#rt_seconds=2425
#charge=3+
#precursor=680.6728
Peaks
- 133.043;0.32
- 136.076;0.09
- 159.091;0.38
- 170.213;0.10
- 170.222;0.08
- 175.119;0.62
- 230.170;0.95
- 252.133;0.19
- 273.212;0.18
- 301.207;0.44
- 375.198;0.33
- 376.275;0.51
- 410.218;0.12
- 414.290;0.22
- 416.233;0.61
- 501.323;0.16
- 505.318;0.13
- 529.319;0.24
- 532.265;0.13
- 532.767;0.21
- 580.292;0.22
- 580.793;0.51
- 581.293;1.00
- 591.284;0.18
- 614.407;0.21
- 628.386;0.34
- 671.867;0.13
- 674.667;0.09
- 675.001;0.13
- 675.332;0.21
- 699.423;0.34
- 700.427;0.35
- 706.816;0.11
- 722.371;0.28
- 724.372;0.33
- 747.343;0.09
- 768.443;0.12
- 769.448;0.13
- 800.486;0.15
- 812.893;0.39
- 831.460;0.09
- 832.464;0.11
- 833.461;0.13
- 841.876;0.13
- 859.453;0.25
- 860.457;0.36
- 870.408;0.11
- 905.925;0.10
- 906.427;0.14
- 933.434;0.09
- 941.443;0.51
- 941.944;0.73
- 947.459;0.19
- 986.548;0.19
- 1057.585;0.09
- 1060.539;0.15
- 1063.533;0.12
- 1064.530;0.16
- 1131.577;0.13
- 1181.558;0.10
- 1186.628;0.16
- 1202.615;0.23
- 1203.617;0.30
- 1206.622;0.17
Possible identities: not identified
Precursor neutral mass: 2038.997 Da

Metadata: This sample is of Oceanidesulfovibrio marinus origin. Conditions of this sample: run type: fraction series; strain: CS1; material: cells. Protein cleavage by trypsin. Spectra were recorded on Q Exactive Plus using HCD fragmentation.